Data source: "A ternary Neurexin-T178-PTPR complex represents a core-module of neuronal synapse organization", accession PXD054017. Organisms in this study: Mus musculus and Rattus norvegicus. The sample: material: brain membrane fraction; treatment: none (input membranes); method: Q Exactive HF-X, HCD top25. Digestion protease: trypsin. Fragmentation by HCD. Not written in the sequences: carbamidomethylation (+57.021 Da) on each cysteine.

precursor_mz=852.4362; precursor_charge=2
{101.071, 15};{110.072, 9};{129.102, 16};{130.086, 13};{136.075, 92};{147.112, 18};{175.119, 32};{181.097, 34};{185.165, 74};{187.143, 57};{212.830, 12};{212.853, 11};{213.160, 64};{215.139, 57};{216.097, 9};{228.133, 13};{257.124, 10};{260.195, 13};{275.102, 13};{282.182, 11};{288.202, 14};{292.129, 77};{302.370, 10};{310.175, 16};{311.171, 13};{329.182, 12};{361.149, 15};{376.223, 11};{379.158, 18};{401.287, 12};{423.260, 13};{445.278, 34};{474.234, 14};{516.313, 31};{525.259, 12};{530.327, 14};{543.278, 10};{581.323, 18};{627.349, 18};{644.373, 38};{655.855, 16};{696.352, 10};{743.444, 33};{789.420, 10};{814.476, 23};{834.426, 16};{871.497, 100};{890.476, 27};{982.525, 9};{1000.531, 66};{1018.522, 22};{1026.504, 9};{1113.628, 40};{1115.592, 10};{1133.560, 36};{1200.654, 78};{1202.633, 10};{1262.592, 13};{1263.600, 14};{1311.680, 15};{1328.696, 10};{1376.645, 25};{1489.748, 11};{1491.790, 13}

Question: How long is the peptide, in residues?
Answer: Residues: 14.

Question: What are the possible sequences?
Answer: TLLNEDQTCVELIR (confidence 99%)

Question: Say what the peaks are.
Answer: y8-18 = 1000.531; a2 = 187.143; b2 = 215.139; y9 = 1133.560; y1 = 175.119; y7 = 890.476; y11 = 1376.645; immonium Q = 101.071; int(TCV) = 361.149; y4 = 530.327; y10 isotope = 1263.600; y2 = 288.202; y10 = 1262.592; y3 = 401.287; y6 = 789.420
Apparently also in the isolation window: VIYQSLEGAVQAGQLK/2 at m/z 852.47, with y1 = 147.112; b2 = 213.160; y2 = 260.195; b3 = 376.223; y4 = 445.278; y5 = 516.313; y6 = 644.373; y7 = 743.444; y8 = 814.476; y9 = 871.497; y11 = 1113.628; y12 = 1200.654; y14 = 1491.790